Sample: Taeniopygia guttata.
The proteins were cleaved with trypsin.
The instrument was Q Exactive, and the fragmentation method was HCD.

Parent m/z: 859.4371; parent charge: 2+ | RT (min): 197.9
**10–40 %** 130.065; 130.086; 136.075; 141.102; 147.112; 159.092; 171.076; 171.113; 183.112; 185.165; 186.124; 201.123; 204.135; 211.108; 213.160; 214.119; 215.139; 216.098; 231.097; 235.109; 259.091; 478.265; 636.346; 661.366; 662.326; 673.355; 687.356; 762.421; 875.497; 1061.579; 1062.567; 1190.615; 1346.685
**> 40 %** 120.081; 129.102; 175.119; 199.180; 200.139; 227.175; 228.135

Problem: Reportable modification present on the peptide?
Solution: No.

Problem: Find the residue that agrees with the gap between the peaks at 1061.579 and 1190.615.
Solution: The observed gap, 129.036, agrees with the residue mass of glutamate (E), 129.043.

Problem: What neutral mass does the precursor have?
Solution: 1716.860 Da. Working: subtract the proton mass 1.00728 from the m/z, then multiply by 2.

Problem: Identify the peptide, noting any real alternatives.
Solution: EELGVEWLTPELFR
Reliability: strong

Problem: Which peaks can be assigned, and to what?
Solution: [(175.12, "y1 +R"), (661.37, "y5"), (762.42, "y6 +T"), (875.50, "y7 +L"), (1061.58, "y8 +W"), (1190.62, "y9 +E"), (1346.69, "y11 +GV"), (259.09, "b2 +EE"), (636.35, "y10-H2O++"), (231.10, "a2"), (120.08, "F immonium"), (159.09, "W immonium")]

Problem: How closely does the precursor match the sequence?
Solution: The mass error is -7.4 ppm, as the calculated m/z is 859.4434.

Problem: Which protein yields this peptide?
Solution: Deoxyribose-phosphate aldolase (DERA, H0ZQ69), residues 274 to 287.

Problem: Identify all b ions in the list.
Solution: b2.